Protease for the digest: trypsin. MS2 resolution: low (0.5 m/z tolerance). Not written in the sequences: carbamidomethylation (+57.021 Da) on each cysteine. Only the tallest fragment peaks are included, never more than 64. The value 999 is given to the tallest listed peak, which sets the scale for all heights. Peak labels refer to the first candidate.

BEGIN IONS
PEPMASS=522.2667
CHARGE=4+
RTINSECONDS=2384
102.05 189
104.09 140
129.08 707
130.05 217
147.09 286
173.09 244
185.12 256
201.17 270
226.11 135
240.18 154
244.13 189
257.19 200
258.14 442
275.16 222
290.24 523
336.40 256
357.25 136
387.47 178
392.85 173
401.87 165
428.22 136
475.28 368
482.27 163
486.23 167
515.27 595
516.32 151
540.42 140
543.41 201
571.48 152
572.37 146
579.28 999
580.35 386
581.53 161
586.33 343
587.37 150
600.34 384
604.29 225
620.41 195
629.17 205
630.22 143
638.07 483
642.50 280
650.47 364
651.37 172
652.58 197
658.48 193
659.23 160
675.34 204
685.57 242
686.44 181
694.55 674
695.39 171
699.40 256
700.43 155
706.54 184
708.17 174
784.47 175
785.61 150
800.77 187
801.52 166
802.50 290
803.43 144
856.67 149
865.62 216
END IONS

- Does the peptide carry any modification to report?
  No modification to report.

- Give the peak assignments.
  {"y1 +K": 147.09, "y2 +Q": 275.16, "y4 +AE": 475.28, "y5 +E": 604.29, "y6 +A": 675.34, "y7 +Q": 803.43, "y11²⁺": 638.07, "y12²⁺ +L": 694.55, "y15²⁺ +ENV": 865.62, "b3 +LDK": 357.25, "b4 +E": 486.23, "b5 +N": 600.34, "b6 +V": 699.40, "b11²⁺": 642.50, "b12²⁺ +Q": 706.54, "y1-H2O": 129.08, "y2-H2O": 257.19, "y2-NH3": 258.14, "y5-H2O": 586.33, "a2": 201.17, "a7": 784.47, "y5-H2O iso1": 587.37}

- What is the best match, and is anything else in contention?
  LDKENVLDRAEQAEAEQK
Match probability: 0.99
Close rivals: none in contention

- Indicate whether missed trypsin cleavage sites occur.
  No cut occurred after K3 and R9, so the count is 2.

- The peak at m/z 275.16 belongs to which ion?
  The signal at m/z 275.16 corresponds to y2, namely the last 2 residues (QK), charge 1+.